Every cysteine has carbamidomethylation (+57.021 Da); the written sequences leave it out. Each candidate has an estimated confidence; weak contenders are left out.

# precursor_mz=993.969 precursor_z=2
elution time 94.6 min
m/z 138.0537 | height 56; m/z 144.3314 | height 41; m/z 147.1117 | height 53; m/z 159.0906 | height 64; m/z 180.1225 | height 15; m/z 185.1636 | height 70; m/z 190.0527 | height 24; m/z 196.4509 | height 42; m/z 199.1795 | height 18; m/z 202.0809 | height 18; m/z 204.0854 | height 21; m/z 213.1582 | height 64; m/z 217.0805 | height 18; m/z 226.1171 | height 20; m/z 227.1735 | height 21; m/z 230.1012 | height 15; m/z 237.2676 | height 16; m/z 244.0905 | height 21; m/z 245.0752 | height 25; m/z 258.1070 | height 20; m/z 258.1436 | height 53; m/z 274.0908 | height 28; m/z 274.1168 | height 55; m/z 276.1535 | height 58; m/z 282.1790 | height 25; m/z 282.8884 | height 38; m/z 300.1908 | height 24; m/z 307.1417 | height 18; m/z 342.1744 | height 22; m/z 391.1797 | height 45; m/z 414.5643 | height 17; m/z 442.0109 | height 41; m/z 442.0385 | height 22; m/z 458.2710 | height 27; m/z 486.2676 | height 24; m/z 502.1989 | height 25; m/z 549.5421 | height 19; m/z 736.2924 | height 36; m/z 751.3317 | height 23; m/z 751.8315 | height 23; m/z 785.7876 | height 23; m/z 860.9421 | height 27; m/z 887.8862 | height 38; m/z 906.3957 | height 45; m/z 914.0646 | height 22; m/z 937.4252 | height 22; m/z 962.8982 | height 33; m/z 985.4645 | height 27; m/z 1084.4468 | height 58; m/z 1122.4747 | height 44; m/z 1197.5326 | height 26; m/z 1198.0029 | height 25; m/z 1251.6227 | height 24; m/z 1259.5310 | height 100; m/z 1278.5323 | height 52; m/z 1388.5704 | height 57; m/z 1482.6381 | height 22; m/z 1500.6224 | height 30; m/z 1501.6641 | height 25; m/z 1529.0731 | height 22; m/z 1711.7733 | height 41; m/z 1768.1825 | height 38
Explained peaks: 147.11: y1 +K | 276.15: y2 +E | 391.18: y3 +D | 736.29: y6 +SEE | 906.40: y8 +GL | 1122.47: y10 +ES | 1259.53: y11 +H | 1388.57: y12 +E | 1501.66: y13 +L | 751.33: y13(2+) | 887.89: y15(2+) +SW | 937.43: y16(2+) +V | 213.16: b2 +IV | 300.19: b3 +S | 486.27: b4 +W | 1251.62: b11 | 1711.77: b15 | 258.14: y2-18 | 282.18: b3-18 | 185.16: a2 | 458.27: a4 | 217.08: internal ES | 245.08: internal ED | 274.12: internal SW | 159.09: immonium W | 751.83: y13(2+) M+1
Candidate: IVSWLEHESGLSEEDEK
Estimated confidence: 99%
PTMs: none
Monoisotopic mass: 1985.9218 Da
Share of listed intensity explained: 52%
Species: Sparus aurata

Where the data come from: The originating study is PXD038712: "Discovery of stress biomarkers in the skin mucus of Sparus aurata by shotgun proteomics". This one is from Sparus aurata. Conditions of this sample: material: skin mucus; treatment: hypoxia. Proteolysis was carried out with trypsin. Tandem mass spectra were obtained on Q Exactive.